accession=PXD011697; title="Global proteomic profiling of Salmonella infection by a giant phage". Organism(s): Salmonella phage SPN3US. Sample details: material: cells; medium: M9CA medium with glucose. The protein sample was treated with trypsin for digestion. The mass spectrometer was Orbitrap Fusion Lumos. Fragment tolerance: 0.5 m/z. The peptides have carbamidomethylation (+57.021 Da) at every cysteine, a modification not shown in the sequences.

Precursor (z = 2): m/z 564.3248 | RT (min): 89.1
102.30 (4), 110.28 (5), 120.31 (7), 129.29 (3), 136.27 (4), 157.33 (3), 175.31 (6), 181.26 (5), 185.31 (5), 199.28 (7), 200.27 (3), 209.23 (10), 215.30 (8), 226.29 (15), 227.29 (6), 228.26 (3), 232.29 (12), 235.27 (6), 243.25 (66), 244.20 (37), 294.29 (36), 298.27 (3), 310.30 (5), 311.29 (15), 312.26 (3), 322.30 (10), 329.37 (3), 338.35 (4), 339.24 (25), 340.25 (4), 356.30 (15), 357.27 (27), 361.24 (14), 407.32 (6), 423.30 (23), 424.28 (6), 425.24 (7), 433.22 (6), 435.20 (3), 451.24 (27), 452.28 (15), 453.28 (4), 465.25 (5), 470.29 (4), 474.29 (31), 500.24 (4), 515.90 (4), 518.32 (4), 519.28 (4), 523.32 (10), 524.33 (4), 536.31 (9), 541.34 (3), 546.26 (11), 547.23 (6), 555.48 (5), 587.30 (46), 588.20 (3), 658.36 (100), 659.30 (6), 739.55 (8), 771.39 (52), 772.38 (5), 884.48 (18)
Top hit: ENLLALLEGR
Assignment confidence: confident, 99%
Elemental formula: C49H86N14O16
Precursor mass error: +0.4 ppm
Intensity explained: 50%
Bonds covered: 8 of 9
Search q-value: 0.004
Peak assignments: 658.36 y6; 771.39 y7; 587.30 y5; 294.29 y5++; 474.29 y4; 357.27 b3; 339.24 b3-H2O; 884.48 y8; 226.29 b2-H2O; 361.24 y3; 232.29 y2; 523.32 b5-H2O; 175.31 y1; 659.30 y6 M+1; 772.38 y7 M+1; 470.29 b4; 588.20 y5 M+1; 541.34 b5